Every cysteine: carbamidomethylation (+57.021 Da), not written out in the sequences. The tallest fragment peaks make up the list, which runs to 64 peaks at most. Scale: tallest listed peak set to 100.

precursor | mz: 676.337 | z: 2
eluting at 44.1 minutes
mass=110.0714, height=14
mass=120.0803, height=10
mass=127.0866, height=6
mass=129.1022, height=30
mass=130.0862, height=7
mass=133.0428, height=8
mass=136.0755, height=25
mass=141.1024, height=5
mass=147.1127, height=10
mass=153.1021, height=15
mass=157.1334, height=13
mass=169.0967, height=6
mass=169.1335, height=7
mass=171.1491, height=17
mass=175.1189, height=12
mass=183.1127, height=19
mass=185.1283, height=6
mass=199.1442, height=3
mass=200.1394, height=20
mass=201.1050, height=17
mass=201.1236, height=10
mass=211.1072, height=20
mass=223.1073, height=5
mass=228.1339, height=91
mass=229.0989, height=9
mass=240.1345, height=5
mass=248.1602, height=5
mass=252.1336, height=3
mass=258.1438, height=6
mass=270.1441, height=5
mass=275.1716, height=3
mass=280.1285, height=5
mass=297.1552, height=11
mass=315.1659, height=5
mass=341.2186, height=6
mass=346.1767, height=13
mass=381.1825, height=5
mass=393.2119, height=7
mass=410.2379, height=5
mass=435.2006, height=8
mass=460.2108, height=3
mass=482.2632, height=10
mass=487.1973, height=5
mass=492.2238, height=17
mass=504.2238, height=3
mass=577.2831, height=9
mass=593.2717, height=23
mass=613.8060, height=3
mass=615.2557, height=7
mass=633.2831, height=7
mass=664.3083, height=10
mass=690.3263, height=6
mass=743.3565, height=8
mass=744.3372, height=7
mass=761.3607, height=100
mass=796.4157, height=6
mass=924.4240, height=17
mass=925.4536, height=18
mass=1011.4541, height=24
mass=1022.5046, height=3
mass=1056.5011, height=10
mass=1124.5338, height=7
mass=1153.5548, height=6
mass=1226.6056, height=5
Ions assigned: y(1)-H2O+ = 129.10, y(1)-NH3+ = 130.09, immonium C(cam) = 133.04, immonium Y = 136.08, internal-PA-CO = 141.10, y(1)+ = 147.11, internal-PA = 169.10, internal-IS-H2O = 183.11, a(2)+ = 200.14, internal-IS = 201.12, b(2)-NH3+ = 211.11, b(2)+ = 228.13, internal-PAT-H2O = 252.13, y(2)-NH3+ = 258.14, internal-PAT = 270.14, y(2)+ = 275.17, internal-NIS-H2O = 297.16, internal-NIS = 315.17, b(3)+ = 341.22, y(7)++ = 381.18, b(4)-H2O+ = 410.24, y(3)+ = 435.20, internal-PATGC = 487.20, y(4)+ = 492.22, y(5)+ = 593.27, internal-PATGCQ = 615.26, y(6)+ = 664.31, y(7)-H2O+ = 743.36, y(7)-NH3+ = 744.34, y(7)+ = 761.36, y(8)+ = 924.42, y(9)+ = 1011.45, y(10)+ = 1124.53
Candidates, best first: {"LNISYPATGCQK": 0.99}
Modifications: only the fixed ones | Molecular formula: C58H94N16O19S | Monoisotopic mass: 1350.6602 Da | Source protein: 40S ribosomal protein S6 (DPMN_110450, A0A9D4KD07) | Residues the ladder does not order: L1-N2
Further peaks fit a co-eluting peptide: VVPMENTVYATK (2+, m/z 676.35): b(2)+ = 199.14, y(2)+ = 248.16, y(4)+ = 482.26, y(7)+ = 796.42, y(9)+ = 1056.50, y(10)+ = 1153.55

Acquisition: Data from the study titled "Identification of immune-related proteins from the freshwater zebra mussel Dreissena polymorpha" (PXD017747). Taxonomy: Dreissena polymorpha. Enzyme used for proteolysis: trypsin. MS used: Q Exactive HF.